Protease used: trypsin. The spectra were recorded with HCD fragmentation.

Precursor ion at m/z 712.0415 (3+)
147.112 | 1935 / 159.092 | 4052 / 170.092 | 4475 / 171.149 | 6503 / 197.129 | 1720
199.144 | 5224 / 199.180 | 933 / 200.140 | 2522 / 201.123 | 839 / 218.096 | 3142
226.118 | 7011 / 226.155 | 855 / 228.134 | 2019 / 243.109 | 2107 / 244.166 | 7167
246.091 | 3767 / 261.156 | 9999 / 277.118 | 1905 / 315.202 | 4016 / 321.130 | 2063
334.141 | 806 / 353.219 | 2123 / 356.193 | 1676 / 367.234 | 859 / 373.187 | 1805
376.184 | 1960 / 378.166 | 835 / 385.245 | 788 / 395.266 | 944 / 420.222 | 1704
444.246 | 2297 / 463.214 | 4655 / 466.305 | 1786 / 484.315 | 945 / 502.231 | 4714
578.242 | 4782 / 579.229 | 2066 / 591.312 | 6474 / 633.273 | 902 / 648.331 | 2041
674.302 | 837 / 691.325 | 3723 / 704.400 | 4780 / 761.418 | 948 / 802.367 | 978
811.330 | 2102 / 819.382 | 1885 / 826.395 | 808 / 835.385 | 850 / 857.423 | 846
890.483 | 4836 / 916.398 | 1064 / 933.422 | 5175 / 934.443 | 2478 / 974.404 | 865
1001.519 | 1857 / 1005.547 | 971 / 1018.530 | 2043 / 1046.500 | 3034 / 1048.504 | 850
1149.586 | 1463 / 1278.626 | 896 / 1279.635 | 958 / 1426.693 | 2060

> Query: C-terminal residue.
K = lysine.

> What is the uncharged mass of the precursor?
The calculation (m/z − 1.00728) × 3 returns 2133.103 Da.

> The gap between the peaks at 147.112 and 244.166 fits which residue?
The residue mass of proline (P) is 97.053, which matches the gap of 97.054.

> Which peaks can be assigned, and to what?
147.11: y1 +K; 244.17: y2 +P; 315.20: y3 +A; 444.25: y4 +E; 591.31: y5 +F; 704.40: y6 +L; 890.48: y7 +W; 1018.53: y8 +Q; 1149.59: y9 +M; 1278.63: y10 +E; 199.14: b2 +VV; 484.32: b5 +ITA; 226.16: y2-H2O; 1001.52: y8-NH3; 395.27: b4-H2O; 466.31: b5-H2O; 171.15: a2; 373.19: internal PQF; 385.25: internal VITA; 502.23: internal PQFE; 633.27: internal PQFEM; 159.09: W immonium; 1279.64: y10 isotope

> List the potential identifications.
VVITAPQFEMQWLFEAPK
ID confidence: confident
Other possibilities: -
Probable second peptide in the scan: NMSTYVDYIINQIDSDNK (3+), giving 246.09: b2; 261.16: y2; 376.18: y3; 463.21: y4; 578.24: y5; 691.33: y6; 811.33: b7; 819.38: y7; 933.42: y8